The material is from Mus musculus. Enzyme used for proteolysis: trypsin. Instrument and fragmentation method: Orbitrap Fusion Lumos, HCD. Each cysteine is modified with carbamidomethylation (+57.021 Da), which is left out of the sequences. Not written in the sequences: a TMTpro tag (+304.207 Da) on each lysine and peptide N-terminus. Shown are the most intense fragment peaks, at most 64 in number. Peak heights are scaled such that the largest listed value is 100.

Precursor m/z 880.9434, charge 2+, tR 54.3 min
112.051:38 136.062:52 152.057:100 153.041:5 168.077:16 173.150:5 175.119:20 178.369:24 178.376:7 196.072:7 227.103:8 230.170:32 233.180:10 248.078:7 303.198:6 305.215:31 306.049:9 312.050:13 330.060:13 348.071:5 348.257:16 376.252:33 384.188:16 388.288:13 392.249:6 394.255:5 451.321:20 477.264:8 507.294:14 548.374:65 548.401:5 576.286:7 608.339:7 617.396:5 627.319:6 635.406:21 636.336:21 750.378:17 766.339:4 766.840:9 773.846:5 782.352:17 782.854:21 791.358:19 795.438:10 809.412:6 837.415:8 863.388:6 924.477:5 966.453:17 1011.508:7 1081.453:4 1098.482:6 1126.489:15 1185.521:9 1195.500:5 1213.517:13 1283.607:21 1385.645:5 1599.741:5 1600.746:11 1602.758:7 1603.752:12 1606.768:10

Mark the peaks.
451.321 (y1) | 548.374 (y2) | 635.406 (y3) | 795.438 (y4) | 924.477 (y5) | 1011.508 (y6) | 1385.645 (y9) | 376.252 (b1) | 507.294 (b2) | 636.336 (b3) | 750.378 (b4) | 837.415 (b5) | 966.453 (b6) | 1126.489 (b7) | 1213.517 (b8) | 617.396 (y3-H2O) | 1195.500 (b8-H2O) | 348.257 (a1) | 608.339 (a3) | 809.412 (a5) | 1098.482 (a7) | 1185.521 (a8) | 305.215 (whole tag)

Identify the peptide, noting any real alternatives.
AMENSECSPK (confidence 0.99)

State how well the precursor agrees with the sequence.
Theory gives m/z 880.9438; the error is then -0.4 ppm.

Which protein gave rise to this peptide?
Colipase (Clps, Q9CQC2), residues 61 to 70.